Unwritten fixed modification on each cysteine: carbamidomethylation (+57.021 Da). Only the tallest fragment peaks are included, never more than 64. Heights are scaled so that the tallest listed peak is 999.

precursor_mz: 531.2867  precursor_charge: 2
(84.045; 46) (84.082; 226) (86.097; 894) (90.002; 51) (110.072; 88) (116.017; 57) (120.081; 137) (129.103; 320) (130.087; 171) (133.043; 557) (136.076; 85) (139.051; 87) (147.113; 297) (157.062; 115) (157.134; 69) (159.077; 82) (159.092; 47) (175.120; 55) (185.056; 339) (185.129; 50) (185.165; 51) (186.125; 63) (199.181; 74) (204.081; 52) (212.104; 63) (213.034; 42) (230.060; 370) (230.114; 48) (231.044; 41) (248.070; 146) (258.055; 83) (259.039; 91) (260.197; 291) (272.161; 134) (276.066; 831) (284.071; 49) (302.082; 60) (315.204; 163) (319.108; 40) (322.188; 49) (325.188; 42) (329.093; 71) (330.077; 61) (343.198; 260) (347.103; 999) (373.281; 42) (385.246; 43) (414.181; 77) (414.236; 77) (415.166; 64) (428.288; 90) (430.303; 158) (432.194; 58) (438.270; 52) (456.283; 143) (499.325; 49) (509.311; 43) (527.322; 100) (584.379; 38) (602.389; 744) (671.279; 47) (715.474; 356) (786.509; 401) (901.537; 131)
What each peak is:
- y1 +K, 147.11
- y2 +I, 260.20
- y3 +L, 373.28
- y4 +G, 430.30
- y6 +AT, 602.39
- y7 +I, 715.47
- y8 +A, 786.51
- y9 +D, 901.54
- b2 +CD, 276.07
- b3 +A, 347.10
- y1-18, 129.10
- y1-17, 130.09
- y6-18, 584.38
- y8-17^2, 385.25
- b2-18, 258.06
- b3-18, 329.09
- b7-18, 671.28
- a1, 133.04
- a2, 248.07
- a3, 319.11
- int AI-28, 157.13
- int TG, 159.08
- int AI, 185.13
- int ATG-18, 212.10
- int ATG, 230.11
- int TGL, 272.16
- int IATG, 343.20
- imm. K-17, 84.08
- imm. L/I, 86.10
Shortlist:
#1 CDAIATGLIK: 0.99
Formula: C45H80N12O15S
Calculated mass: 1060.5587 Da
Precursor mass error: +0.2 ppm
Cleavages seen: 8 of 9
Measured neutral mass: 1060.559 Da
Order taken from the database: A5-T6

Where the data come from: Sample organism: Fusarium graminearum. Conditions of this sample: extract: stress granule-enriched fraction. Digestion enzyme: trypsin. The instrument used was Q Exactive.